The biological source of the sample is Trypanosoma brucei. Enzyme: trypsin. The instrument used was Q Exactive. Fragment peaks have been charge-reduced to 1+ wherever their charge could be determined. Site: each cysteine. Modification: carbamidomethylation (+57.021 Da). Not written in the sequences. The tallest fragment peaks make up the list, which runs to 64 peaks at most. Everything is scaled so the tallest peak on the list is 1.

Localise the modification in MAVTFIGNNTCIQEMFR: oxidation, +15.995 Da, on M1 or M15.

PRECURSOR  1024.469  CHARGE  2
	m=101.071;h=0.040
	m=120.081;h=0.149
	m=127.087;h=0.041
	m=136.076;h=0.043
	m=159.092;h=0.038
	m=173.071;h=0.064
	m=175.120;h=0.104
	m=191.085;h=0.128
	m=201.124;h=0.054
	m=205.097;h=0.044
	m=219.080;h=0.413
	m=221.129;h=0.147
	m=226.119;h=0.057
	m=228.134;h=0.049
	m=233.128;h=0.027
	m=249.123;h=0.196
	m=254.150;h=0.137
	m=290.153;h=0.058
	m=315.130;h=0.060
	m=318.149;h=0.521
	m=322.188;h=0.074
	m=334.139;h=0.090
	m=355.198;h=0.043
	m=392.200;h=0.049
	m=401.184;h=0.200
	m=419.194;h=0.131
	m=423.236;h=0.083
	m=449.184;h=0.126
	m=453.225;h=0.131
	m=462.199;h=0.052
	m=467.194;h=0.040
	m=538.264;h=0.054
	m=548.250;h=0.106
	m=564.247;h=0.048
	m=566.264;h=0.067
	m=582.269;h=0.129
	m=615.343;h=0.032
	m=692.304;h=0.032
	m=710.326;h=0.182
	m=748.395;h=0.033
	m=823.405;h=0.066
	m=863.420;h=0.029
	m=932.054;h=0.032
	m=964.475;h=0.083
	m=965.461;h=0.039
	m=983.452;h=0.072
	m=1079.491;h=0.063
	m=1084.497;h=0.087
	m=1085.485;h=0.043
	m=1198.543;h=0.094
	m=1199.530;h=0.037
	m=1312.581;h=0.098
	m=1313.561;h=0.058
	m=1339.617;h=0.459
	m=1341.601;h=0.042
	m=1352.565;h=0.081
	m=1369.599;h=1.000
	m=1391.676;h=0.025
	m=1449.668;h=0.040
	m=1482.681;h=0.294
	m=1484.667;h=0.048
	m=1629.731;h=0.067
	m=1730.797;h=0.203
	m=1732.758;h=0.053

ion(s): b2 at 219.080, b3 at 318.149 and y11 at 1369.599 | fits: M1 | does not fit: M15. The modification lies on M1, hence M(ox)AVTFIGNNTCIQEMFR.

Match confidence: 99%
Ion assignments: 101.071 = immonium Q, 120.081 = immonium F, 175.120 = y1, 191.085 = a2, 201.124 = int VT, 219.080 = b2, 221.129 = int TF-CO, 249.123 = int TF, 254.150 = b3-CH4SO, 290.153 = a3, 318.149 = b3, 322.188 = y2, 355.198 = b4-CH4SO, 401.184 = b4-H2O, 419.194 = b4, 453.225 = y3, 548.250 = b5-H2O, 566.264 = b5, 582.269 = y4, 710.326 = y5, 823.405 = y6, 964.475 = b9, 983.452 = y7, 1084.497 = y8, 1198.543 = y9, 1312.581 = y10, 1352.565 = y11-NH3, 1369.599 = y11, 1449.668 = b13-NH3, 1482.681 = y12, 1629.731 = y13, 1730.797 = y14